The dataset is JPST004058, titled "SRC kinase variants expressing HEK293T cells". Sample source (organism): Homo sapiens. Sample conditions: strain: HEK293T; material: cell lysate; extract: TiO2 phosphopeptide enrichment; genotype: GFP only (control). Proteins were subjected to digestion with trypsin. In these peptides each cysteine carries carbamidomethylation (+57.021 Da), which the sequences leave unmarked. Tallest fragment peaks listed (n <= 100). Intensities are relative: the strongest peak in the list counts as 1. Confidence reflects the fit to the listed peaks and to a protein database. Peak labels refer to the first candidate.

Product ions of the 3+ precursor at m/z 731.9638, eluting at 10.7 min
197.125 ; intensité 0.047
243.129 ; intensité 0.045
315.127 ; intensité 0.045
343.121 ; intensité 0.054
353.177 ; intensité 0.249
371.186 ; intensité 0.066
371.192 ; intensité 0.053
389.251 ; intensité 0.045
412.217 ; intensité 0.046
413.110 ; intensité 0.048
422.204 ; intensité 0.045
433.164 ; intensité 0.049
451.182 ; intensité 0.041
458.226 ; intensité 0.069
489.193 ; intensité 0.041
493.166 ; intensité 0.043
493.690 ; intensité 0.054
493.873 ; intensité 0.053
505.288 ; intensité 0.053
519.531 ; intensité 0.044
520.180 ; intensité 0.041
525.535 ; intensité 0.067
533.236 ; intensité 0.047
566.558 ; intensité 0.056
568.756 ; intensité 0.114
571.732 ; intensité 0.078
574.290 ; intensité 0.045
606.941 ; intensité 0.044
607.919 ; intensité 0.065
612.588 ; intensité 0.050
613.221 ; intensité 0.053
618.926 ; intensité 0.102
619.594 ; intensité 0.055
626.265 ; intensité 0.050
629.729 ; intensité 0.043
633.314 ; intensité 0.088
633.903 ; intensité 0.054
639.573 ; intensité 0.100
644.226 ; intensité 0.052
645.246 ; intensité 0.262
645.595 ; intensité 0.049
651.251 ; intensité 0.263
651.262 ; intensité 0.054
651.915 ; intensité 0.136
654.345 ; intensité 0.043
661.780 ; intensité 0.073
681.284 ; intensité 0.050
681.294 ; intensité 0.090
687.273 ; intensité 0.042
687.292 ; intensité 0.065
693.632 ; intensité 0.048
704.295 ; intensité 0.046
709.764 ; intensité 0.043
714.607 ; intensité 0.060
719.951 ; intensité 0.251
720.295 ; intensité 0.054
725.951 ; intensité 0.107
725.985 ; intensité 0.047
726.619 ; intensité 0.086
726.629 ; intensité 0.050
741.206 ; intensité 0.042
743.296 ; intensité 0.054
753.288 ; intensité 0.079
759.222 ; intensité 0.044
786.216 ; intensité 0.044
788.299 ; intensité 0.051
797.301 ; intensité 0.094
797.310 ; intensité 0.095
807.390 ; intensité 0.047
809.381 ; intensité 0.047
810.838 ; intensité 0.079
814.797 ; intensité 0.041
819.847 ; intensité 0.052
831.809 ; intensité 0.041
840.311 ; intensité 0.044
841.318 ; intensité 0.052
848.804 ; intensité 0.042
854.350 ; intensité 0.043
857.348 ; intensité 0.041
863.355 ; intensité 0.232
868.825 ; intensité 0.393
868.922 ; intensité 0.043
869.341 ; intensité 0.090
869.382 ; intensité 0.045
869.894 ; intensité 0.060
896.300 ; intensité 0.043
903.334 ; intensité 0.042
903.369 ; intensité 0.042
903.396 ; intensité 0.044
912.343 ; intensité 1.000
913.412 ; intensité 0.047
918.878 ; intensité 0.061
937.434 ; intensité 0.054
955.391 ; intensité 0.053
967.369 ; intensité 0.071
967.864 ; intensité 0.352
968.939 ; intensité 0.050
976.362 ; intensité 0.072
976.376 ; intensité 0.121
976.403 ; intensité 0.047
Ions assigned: 389.251 (y3 +NKK), 633.314 (y5 +ED), 807.390 (y7 +SS), 533.236 (y9(2+) +EE), 568.756 (y10(2+) +A), 626.265 (y11(2+) +D), 709.764 (y12(2+) +S[Phospho]), 753.288 (y13(2+) +S), 840.311 (y15(2+) +SS), 868.825 (y16(2+) +G), 912.343 (y17(2+) +S), 976.376 (y18(2+) +Q), 651.251 (y18(3+)), 243.129 (b2 +EI), 371.192 (b3 +Q), 458.226 (b4 +S), 704.295 (y13-98(2+)), 788.299 (y14-17(2+)), 831.809 (y15-17(2+)), 819.847 (y16-98(2+)), 863.355 (y17-98(2+)), 903.334 (y17-18(2+)), 967.369 (y18-18(2+)), 967.864 (y18-17(2+)), 353.177 (b3-18), 725.951 (precursor-18(3+))
Match: EIQSGSSSS[Phospho]DAEESSEDNKK
Reliability: 0.60
Alternatives: EIQSGSSS[Phospho]SDAEESSEDNKK (confidence 0.30)
Localization is not certain.